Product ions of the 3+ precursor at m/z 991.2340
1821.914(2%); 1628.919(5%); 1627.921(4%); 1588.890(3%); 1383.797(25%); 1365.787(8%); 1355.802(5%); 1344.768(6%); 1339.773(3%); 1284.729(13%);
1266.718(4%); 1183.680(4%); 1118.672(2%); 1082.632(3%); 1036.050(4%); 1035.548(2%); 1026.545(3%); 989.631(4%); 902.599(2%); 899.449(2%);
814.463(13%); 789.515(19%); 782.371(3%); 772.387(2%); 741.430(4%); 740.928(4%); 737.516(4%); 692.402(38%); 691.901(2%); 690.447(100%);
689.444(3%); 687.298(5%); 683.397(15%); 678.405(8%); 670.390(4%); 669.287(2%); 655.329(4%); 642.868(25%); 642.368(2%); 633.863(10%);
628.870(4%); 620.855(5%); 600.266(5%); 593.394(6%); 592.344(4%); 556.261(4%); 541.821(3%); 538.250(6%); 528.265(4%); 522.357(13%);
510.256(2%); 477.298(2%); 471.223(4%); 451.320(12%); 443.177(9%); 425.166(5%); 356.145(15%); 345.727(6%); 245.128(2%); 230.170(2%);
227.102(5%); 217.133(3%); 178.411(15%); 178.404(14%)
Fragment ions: internal PF-CO at 217.13, internal PE at 227.10, internal PF at 245.13, y4++ at 345.73, internal PEE at 356.15, internal PEES at 443.18, y1 at 451.32, internal PFPE at 471.22, b3++ at 477.30, y2 at 522.36, b4++ at 541.82, internal PEESI at 556.26, b5++ at 592.34, y3 at 593.39, internal PFPEE at 600.27, b6-H2O++ at 633.86, b6++ at 642.87, internal PEESIV at 655.33, b7-H2O++ at 683.40, internal PFPEES at 687.30, y4 at 690.45, b7++ at 692.40, b1 at 737.52, b8++ at 740.93, b8++ iso1 at 741.43, y5 at 789.52, b9++ at 814.46, y6 at 902.60, y7 at 989.63, b13-H2O++ at 1026.55, b13++ at 1035.55, b13++ iso1 at 1036.05, b4 at 1082.63, y8 at 1118.67, b5 at 1183.68, b6-H2O at 1266.72, b6 at 1284.73, y10 at 1344.77, a7 at 1355.80, b7-H2O at 1365.79, b7 at 1383.80, y12 at 1588.89, b9 at 1627.92, b9 iso1 at 1628.92
ID: [TMTpro]-K[TMTpro]SEETTVPFPEESIVPAAK[TMTpro]
Match confidence: confident, 99%
Alternative assignments: n/a
Mods: a TMTpro tag on the N-terminus, a TMTpro tag on K1 and a TMTpro tag on K19; Elemental formula: C116[13C]21H222N24[15N]6O41; Monoisotopic mass: 2970.6735 Da; Precursor error: +2.2 ppm; Intensity explained: 82%; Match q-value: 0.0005; Source protein: Protein NPAT (NPAT, Q14207); Position in protein: 1039-1057; Neutral mass: 2970.680 Da; Order taken from the database: S2-E3, P10-E11

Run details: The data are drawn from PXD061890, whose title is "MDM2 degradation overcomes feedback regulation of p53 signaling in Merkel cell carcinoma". The sample under study is from Homo sapiens. Digestion: trypsin. Mass spectrometer: Orbitrap Fusion Lumos. Fragmentation method: HCD.